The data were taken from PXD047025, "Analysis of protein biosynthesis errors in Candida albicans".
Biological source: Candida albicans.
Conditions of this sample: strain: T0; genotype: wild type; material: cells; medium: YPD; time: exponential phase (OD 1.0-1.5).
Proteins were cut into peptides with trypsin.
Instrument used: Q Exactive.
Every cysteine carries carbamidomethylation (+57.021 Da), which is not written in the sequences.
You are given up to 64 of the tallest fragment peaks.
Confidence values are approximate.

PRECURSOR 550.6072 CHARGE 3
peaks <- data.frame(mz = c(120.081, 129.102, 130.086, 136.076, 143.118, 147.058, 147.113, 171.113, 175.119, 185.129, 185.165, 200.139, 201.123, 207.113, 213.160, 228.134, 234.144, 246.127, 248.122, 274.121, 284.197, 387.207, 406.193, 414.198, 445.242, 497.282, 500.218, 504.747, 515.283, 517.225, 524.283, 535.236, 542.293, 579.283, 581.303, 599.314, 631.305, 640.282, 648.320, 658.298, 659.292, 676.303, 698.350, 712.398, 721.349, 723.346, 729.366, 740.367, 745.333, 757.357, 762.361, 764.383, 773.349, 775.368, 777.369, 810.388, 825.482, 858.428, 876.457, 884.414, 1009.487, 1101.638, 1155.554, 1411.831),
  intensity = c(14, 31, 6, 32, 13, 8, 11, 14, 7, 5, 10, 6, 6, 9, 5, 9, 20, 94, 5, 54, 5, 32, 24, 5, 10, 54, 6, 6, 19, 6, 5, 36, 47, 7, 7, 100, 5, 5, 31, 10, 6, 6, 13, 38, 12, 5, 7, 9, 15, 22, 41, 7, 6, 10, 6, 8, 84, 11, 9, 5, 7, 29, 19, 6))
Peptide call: EMKETGVINLEGDSK [0.99]
PTMs: none; Error: +1.2 ppm; Explained intensity: 24%; Protein match: ATP synthase subunit beta (ATP2, A0A1D8PKZ9); Location: 226-240; Species: Candida albicans; Observed mass: 1648.800 Da
Assignments: 762.361 = y7, 535.236 = y5, 129.102 = y1-H2O, 648.320 = y6, 406.193 = y4, 757.357 = b7-H2O, 234.144 = y2, 745.333 = y7-NH3, 147.113 = y1, 858.428 = y8-NH3, 775.368 = b7, 676.303 = b6, 130.086 = y1-NH3, 500.218 = b4-H2O, 517.225 = y5-H2O, 414.198 = int NLEG